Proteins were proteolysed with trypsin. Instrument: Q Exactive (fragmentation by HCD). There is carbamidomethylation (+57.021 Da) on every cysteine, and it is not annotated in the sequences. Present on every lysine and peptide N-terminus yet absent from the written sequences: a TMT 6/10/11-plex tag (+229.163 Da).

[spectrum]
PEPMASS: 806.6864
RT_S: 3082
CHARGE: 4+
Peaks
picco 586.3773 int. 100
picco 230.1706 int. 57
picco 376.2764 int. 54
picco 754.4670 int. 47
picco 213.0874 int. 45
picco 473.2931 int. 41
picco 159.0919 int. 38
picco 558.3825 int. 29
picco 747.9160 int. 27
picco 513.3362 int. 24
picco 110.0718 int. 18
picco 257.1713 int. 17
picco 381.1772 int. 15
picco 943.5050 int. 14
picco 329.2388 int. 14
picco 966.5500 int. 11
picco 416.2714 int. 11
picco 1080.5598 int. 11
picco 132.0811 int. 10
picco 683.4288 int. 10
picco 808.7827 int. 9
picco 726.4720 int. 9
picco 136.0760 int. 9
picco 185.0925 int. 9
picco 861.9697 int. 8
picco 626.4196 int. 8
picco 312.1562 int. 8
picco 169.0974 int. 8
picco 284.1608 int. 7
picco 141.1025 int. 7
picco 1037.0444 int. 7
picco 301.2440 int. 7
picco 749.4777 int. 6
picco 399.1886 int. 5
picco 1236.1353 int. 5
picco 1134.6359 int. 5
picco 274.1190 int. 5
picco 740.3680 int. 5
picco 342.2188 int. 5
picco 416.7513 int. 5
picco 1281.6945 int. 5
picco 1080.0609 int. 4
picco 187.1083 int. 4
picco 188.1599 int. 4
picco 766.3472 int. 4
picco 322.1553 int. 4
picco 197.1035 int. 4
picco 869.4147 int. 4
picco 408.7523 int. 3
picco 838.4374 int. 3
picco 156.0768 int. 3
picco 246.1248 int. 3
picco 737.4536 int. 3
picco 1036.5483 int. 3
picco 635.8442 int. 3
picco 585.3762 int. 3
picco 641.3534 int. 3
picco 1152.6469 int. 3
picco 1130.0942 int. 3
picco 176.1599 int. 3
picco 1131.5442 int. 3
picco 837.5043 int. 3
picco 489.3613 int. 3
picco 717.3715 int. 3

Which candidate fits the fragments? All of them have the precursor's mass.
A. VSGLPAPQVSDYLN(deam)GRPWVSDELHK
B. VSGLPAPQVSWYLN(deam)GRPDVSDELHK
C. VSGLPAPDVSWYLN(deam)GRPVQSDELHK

C

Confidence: near certain
Annotated peaks: {"110.07": "Imm-H", "136.08": "Imm-Y", "141.10": "internal PA-CO", "159.09": "Imm-W", "169.10": "internal PA", "185.09": "internal PD-CO", "187.11": "internal VS", "213.09": "internal PD", "230.17": "intact tag", "246.12": "internal SW-CO", "257.17": "y2++", "274.12": "internal SW", "301.24": "a1", "312.16": "internal PDV", "329.24": "b1", "376.28": "y1", "381.18": "internal PAPD", "399.19": "internal PDVS", "416.27": "b2", "473.29": "b3", "513.34": "y2", "558.38": "a4", "586.38": "b4", "626.42": "y3", "641.35": "y9++", "683.43": "b5", "726.47": "a6", "737.45": "y4-H2O", "747.92": "y11++", "754.47": "b6", "861.97": "y13++", "943.51": "y14++", "966.55": "b8", "1036.55": "y15++", "1037.04": "y15++ isotope", "1080.06": "y16++", "1080.56": "y16++ isotope", "1134.64": "b10-H2O", "1152.65": "b10", "1281.69": "y9"}